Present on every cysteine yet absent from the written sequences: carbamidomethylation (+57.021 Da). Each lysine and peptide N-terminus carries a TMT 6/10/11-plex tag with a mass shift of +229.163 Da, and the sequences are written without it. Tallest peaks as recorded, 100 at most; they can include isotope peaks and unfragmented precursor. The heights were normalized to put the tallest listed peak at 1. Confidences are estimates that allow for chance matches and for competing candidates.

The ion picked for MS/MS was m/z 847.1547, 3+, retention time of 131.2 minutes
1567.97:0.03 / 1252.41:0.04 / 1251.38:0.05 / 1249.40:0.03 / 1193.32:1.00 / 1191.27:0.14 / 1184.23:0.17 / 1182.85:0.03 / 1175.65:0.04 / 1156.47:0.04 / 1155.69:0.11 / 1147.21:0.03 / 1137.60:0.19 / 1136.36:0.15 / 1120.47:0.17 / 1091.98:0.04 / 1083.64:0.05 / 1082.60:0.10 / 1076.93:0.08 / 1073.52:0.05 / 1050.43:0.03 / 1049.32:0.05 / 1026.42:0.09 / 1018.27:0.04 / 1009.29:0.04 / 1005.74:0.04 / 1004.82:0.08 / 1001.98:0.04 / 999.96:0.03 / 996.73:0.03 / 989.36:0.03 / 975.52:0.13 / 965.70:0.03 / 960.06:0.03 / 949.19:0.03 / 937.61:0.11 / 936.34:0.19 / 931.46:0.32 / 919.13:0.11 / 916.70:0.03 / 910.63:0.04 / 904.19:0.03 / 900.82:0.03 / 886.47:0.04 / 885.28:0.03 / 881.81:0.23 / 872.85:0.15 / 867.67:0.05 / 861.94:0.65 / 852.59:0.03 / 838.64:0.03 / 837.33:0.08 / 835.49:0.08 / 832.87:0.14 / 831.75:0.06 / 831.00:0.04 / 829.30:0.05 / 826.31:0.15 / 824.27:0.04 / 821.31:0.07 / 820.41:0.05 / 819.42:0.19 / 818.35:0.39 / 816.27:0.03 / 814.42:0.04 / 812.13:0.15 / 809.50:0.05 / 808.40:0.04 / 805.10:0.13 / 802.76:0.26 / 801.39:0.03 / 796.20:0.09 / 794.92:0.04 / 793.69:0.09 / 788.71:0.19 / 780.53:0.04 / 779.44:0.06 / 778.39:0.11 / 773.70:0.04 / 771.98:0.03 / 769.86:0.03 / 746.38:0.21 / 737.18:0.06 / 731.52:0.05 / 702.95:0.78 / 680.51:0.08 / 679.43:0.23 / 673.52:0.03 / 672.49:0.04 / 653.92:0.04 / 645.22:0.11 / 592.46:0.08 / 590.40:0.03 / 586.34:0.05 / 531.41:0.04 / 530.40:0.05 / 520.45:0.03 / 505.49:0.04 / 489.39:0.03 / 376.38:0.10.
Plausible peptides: {"ASTTLDIKDSISAVSSEK": 0.99}
Mods: only the fixed ones
Elemental formula: C101[13C]12H194N23[15N]3O38
Calculated monoisotopic mass: 2538.4361 Da
Share of listed intensity explained: 43%
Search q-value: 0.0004
Observed mass: 2538.442 Da
Order taken from the database: K8-D9, S12-A13, S15-E17
Fragment matches: 861.94 (y12^2); 818.35 (b6); 931.46 (b7); 802.76 (b11^2); 679.43 (y4); 881.81 (b13^2); 746.38 (b10^2); 936.34 (y7); 819.42 (b6 isotope); 1120.47 (y17^2); 1136.36 (y9); 872.85 (b13-NH3^2 or b13-H2O^2); 805.10 (y11^2); 975.52 (y14^2); 919.13 (y13^2); 778.39 (y5); 376.38 (y1); 1082.60 (b17^2); 1026.42 (y15^2); 793.69 (b11-H2O^2 or b11-NH3^2); 1076.93 (y16^2); 837.33 (b12-NH3^2 or b12-H2O^2); 680.51 (y4 isotope); 779.44 (y5 isotope); 590.40 (b4)

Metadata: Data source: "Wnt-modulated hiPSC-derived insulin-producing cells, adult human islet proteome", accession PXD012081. Sample source (organism): Homo sapiens. The sample: run type: fraction series; material: hiPSC-derived pancreatic endocrine cells and adult pancreatic islets (mixed in TMT pool); extract: basic pH reversed-phase peptide fraction. Proteins were digested with trypsin. Instrument and fragmentation method: Orbitrap Fusion, CID. Fragment m/z values are accurate only to about 0.5.